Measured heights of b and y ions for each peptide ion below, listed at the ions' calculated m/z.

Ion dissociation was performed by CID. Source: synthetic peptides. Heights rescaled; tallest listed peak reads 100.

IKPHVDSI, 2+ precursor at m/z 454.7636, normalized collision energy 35
219.134 -> 4 [y2]
242.186 -> 24 [b2]
334.161 -> 3 [y3]
345.700 -> 2 [b6++]
389.216 -> 12 [b7++]
398.222 -> 8 [y7++]
433.229 -> 6 [y4]
476.298 -> 4 [b4]
575.366 -> 4 [b5]
667.341 -> 100 [y6]
690.393 -> 4 [b6]
777.425 -> 2 [b7]
795.436 -> 3 [y7]

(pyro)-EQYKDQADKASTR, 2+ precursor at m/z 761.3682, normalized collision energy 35
240.098 -> 3 [b2]
276.167 -> 3 [y2]
363.199 -> 14 [y3]
374.701 -> 3 [y7++]
403.161 -> 5 [b3]
434.236 -> 24 [y4]
438.730 -> 1 [y8++]
496.244 -> 7 [y9++]
531.256 -> 4 [b4]
544.754 -> 3 [b9++]
560.291 -> 21 [y10++]
562.331 -> 100 [y5]
623.789 -> 2 [b11++]
641.823 -> 29 [y11++]
646.283 -> 59 [b5]
677.358 -> 25 [y6]
748.395 -> 32 [y7]
774.342 -> 6 [b6]
845.379 -> 4 [b7]
876.453 -> 75 [y8]
960.406 -> 47 [b8]
991.480 -> 73 [y9]
1088.501 -> 10 [b9]
1119.575 -> 5 [y10]
1159.538 -> 9 [b10]
1246.570 -> 3 [b11]
1282.639 -> 1 [y11]
1347.618 -> 4 [b12]

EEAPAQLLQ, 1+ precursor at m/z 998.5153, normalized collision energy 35
501.303 -> 5 [y4]
626.278 -> 8 [b6]
669.393 -> 84 [y6]
739.362 -> 42 [b7]
740.430 -> 33 [y7]
852.446 -> 100 [b8]

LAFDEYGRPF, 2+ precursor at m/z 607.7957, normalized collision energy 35
185.128 -> 6 [b2]
263.139 -> 65 [y2]
332.197 -> 6 [b3]
419.240 -> 10 [y3]
447.224 -> 13 [b4]
476.262 -> 59 [y4]
515.735 -> 68 [y8++]
525.256 -> 10 [b9++]
551.254 -> 3 [y9++]
576.266 -> 17 [b5]
639.325 -> 52 [y5]
739.330 -> 21 [b6]
768.367 -> 28 [y6]
796.351 -> 5 [b7]
883.394 -> 29 [y7]
952.452 -> 100 [b8]
1030.463 -> 39 [y8]
1101.500 -> 3 [y9]

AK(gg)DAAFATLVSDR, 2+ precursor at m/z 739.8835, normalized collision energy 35
290.146 -> 4 [y2]
314.182 -> 16 [b2]
359.680 -> 1 [b6++]
377.178 -> 46 [y3]
395.198 -> 2 [b7++]
429.209 -> 24 [b3]
454.745 -> 2 [y8++]
476.246 -> 45 [y4]
500.246 -> 18 [b4]
571.283 -> 39 [b5]
589.330 -> 31 [y5]
652.828 -> 1 [b12++]
690.378 -> 53 [y6]
704.365 -> 15 [y12++]
718.352 -> 40 [b6]
761.415 -> 79 [y7]
789.389 -> 28 [b7]
890.437 -> 18 [b8]
908.484 -> 98 [y8]
979.521 -> 60 [y9]
1003.521 -> 24 [b9]
1050.558 -> 46 [y10]
1102.589 -> 47 [b10]
1165.585 -> 100 [y11]
1189.621 -> 3 [b11]
1304.648 -> 7 [b12]